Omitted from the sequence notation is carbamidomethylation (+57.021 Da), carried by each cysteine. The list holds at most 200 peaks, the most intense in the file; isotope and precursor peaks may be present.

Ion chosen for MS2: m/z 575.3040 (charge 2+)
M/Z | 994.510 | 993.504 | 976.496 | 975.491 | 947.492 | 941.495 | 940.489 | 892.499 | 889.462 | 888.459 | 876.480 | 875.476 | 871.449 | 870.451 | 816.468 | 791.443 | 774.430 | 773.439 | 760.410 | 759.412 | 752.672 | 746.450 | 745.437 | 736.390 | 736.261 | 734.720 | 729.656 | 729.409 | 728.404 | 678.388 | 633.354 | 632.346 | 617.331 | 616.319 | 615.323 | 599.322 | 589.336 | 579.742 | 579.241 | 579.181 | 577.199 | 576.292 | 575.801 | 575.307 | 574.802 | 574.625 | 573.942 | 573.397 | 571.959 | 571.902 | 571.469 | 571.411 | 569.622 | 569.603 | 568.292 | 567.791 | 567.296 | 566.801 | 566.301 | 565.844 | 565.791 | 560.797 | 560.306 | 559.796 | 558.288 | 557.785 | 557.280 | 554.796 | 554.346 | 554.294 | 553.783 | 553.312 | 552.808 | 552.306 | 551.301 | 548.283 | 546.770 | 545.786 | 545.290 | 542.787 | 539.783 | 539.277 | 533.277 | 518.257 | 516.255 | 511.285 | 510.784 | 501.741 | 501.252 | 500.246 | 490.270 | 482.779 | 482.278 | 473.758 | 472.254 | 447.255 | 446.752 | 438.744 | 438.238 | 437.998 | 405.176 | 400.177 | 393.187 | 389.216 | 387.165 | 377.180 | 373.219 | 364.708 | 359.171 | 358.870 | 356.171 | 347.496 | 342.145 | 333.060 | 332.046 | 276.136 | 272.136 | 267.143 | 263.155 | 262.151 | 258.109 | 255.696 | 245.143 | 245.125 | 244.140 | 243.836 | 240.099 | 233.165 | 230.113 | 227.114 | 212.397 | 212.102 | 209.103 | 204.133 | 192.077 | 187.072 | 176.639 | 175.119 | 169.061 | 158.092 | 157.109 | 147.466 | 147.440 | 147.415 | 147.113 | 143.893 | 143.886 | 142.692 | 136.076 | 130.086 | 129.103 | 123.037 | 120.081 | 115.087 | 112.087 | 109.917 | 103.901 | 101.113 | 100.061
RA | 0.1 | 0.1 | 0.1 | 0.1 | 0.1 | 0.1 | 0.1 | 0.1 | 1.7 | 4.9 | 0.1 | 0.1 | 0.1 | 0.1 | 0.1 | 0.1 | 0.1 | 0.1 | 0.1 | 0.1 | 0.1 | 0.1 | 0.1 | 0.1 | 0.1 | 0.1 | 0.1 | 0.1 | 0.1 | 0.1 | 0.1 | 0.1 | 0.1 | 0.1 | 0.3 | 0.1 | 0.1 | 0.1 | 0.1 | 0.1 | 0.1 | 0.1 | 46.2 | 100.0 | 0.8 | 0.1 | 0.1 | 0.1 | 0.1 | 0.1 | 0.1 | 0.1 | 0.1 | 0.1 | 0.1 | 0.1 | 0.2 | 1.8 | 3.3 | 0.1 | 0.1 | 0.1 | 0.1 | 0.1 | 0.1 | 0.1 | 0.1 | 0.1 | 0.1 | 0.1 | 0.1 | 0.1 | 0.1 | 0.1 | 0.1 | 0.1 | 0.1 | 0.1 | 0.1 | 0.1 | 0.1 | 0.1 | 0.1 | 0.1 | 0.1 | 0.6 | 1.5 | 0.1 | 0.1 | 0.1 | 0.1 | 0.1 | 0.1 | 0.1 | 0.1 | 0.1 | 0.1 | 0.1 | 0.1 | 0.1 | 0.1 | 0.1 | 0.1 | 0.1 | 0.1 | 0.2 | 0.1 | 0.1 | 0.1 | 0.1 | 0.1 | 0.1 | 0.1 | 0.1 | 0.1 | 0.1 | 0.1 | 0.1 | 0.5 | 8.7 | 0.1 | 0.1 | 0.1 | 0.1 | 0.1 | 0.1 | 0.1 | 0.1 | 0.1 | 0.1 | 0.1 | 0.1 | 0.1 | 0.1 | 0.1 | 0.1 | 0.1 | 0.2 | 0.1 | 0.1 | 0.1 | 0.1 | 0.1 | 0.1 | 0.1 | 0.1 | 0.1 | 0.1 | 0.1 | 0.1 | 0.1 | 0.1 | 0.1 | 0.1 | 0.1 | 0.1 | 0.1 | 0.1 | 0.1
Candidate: EGAFIVRDSR (secure)
Modified residues: none; Chemical formula: C49H80N16O16; Bond coverage: 9 of 9; Observed mass: 1148.593 Da
Peak labels: 112.087: immonium R-NH3, 120.081: immonium F, 157.109: y1-H2O, 158.092: y1-NH3, 169.061: b2-H2O, 175.119: y1, 187.072: b2, 230.113: a3, 240.099: b3-H2O, 244.140: y2-H2O, 245.125: y2-NH3, 245.143: y2-H2O isotope, 258.109: b3, 262.151: y2, 263.155: y2 isotope, 272.136: int RD, 276.136: int GAF, 359.171: y3-H2O, 364.708: y6-NH3++, 373.219: y6++, 377.180: y3, 387.165: b4-H2O, 389.216: int GAFI, 405.176: b4, 438.238: y7-NH3++, 446.752: y7++, 447.255: y7++ isotope, 473.758: y8-NH3++, 482.278: y8++, 482.779: y8++ isotope, 490.270: a5, 500.246: b5-H2O, 501.252: b5-H2O isotope, 510.784: y9++, 511.285: y9++ isotope, 516.255: y4-NH3, 518.257: b5, 533.277: y4, 566.301: p-H2O++, 566.801: p-H2O++ isotope, 575.307: p++, 589.336: a6, 599.322: b6-H2O, 615.323: y5-NH3, 617.331: b6, 632.346: y5, 633.354: y5 isotope, 728.404: y6-NH3, 729.409: y6-NH3 isotope, 745.437: y6, 773.439: b7, 870.451: b8-H2O, 871.449: b8-H2O isotope, 875.476: y7-NH3, 876.480: y7-NH3 isotope, 888.459: b8, 889.462: b8 isotope, 892.499: y7, 947.492: a9, 975.491: b9, 976.496: b9 isotope

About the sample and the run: Fragmentation = HCD. These are synthetic peptides, not a digest.